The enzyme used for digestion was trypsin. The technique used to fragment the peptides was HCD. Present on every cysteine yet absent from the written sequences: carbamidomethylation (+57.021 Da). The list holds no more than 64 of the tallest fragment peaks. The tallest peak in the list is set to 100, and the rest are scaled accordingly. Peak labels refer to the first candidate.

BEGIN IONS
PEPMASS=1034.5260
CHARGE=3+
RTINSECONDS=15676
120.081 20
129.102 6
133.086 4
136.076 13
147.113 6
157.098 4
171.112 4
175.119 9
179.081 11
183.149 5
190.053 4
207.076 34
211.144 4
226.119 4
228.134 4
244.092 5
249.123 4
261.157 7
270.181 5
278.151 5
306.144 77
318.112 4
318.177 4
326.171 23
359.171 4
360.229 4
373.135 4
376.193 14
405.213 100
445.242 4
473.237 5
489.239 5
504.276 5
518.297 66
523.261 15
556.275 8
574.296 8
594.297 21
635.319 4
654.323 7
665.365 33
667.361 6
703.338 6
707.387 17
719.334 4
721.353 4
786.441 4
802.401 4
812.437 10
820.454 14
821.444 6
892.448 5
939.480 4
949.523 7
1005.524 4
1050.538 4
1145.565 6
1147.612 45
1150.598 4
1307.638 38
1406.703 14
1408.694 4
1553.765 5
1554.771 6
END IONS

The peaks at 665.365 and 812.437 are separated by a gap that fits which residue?
gap=147.072; residue=phenylalanine (F); residue mass=147.068

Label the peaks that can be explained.
y1 at 175.119, y3 at 376.193, y4 at 523.261, y5 at 594.297, y6 at 707.387, y10 at 1147.612, y11 at 1307.638, y11^2 at 654.323, y12 at 1406.703, y13 at 1553.765, y19^2 at 1145.565, b1 at 207.076, b2 at 306.144, b3 at 405.213, b4 at 518.297, b5 at 665.365, b6 at 812.437, y3-NH3 at 359.171, y15-H2O^2 at 892.448, a1 at 179.081, a2 at 278.151, int. PL-CO at 183.149, int. PL at 211.144, int. FT at 249.123, int. LF at 261.157, int. PLD at 326.171, int. VLF at 360.229, int. PLDF at 473.237, int. PLDFTF at 721.353, immonium F at 120.081, immonium Y at 136.076, y13 isotope at 1554.771

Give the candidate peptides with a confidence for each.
{"(carb)-YVVLFFYPLDFTFVCPTEIIAFSNR": "99%"}

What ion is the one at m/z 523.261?
Peak at m/z 523.261, assigned y4: the last 4 residues (FSNR), charge 1+.